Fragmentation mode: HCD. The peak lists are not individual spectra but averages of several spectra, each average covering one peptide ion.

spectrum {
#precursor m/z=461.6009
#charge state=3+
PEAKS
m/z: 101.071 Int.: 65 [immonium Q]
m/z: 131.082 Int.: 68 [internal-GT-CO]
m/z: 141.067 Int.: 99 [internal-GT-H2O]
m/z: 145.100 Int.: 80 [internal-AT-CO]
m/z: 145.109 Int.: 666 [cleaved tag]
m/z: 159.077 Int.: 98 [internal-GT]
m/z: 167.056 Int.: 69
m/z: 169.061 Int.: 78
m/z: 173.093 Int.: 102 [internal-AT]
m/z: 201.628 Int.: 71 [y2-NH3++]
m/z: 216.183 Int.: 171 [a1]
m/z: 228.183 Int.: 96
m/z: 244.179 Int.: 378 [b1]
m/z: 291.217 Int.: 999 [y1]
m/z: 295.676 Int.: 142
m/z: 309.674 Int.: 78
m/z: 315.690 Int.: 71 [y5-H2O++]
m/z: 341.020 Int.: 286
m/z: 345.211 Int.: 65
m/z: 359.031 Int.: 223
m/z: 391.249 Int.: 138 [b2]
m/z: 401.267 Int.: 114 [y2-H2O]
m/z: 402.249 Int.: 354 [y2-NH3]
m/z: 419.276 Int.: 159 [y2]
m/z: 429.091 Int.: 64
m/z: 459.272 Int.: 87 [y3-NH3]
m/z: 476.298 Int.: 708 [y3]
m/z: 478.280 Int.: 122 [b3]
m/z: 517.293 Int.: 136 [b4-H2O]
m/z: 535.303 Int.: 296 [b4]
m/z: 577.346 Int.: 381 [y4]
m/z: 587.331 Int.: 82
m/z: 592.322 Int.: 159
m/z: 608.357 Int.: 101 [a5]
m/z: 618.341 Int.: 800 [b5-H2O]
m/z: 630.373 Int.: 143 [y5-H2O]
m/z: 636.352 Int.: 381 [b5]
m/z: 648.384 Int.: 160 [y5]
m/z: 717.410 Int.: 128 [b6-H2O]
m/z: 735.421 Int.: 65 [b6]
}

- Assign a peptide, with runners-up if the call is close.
  [iTRAQ4plex]-VFSGTVATGQK[iTRAQ4plex] [secure]